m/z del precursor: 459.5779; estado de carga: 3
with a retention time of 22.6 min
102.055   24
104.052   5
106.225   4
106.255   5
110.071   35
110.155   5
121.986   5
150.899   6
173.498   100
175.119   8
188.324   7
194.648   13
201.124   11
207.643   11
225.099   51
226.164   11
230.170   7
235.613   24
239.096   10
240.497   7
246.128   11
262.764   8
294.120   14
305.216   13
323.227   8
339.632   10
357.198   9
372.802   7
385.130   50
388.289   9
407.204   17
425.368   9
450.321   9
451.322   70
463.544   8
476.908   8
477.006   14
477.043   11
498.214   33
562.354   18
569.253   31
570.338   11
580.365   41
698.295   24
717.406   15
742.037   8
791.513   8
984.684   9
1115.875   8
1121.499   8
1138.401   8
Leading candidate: SHC(cam)IAEVEK(tmtpro)
Est. probability: 0.99
Modified residues: carbamidomethylation on C3 and a TMTpro tag on K9; Chemical formula: C52[13C]7H98N14[15N]2O19S; Error: +2.1 ppm; Matched intensity: 47%; Protein's organism: Bos taurus; Stretches of unproven order: S1-H2
What each peak is: imm. E (102.06); imm. H (110.07); b2+ (225.10); y1++ (226.16); whole tag (305.22); b3+ (385.13); y1+ (451.32); b4+ (498.21); y2-H2O+ (562.35); b5+ (569.25); y2+ (580.37); b6+ (698.30)

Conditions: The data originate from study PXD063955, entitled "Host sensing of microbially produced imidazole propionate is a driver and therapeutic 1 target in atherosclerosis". Sample: Mus musculus. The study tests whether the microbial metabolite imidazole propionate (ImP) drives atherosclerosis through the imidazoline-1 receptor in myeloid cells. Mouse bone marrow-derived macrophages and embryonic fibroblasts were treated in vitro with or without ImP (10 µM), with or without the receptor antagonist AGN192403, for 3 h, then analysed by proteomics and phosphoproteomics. Digestion of the proteins employed trypsin. Spectra were acquired by HCD fragmentation; the instrument was Orbitrap Fusion.